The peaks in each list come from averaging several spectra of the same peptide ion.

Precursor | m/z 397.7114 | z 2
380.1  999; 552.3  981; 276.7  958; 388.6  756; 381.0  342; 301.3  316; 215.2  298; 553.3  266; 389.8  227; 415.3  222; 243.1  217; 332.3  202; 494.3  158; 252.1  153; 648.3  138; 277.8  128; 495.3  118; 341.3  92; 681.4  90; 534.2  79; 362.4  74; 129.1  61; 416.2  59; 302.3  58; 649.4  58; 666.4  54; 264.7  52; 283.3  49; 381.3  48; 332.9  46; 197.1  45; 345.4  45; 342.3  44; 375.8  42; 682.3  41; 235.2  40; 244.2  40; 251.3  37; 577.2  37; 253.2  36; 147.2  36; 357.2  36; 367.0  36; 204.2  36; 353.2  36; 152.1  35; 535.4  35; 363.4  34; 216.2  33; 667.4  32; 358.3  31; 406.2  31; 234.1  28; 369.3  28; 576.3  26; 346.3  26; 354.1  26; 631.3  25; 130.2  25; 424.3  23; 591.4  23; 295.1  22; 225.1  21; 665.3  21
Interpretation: LEHNPGK
Match confidence: high, 99%
Modifications: none; Chemical formula: C34H55N11O11; Monoisotopic mass: 793.4083 Da; Explained intensity: 76%; From protein: Fumarate hydratase class I, aerobic (fumA, P0AC33); Protein positions: 338-344; Residues whose order the peaks leave open: none
Peak annotations: [(147.2, "y1 +K"), (204.2, "y2 +G"), (301.3, "y3 +P"), (415.3, "y4 +N"), (552.3, "y5 +H"), (276.7, "y5++"), (681.4, "y6 +E"), (341.3, "y6++"), (243.1, "b2 +LE"), (380.1, "b3 +H"), (494.3, "b4 +N"), (591.4, "b5 +P"), (648.3, "b6 +G"), (129.1, "y1-H2O"), (332.3, "y6-H2O++"), (225.1, "b2-H2O"), (631.3, "b6-NH3"), (215.2, "a2"), (388.6, "precursor-H2O++"), (381.0, "b3 isotope"), (416.2, "y4 isotope"), (553.3, "y5 isotope"), (649.4, "b6 isotope"), (682.3, "y6 isotope")]

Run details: The sample analysed here came from Escherichia coli. Fragmentation method: CID. Fragment masses are of low resolution, good to about 0.5 m/z.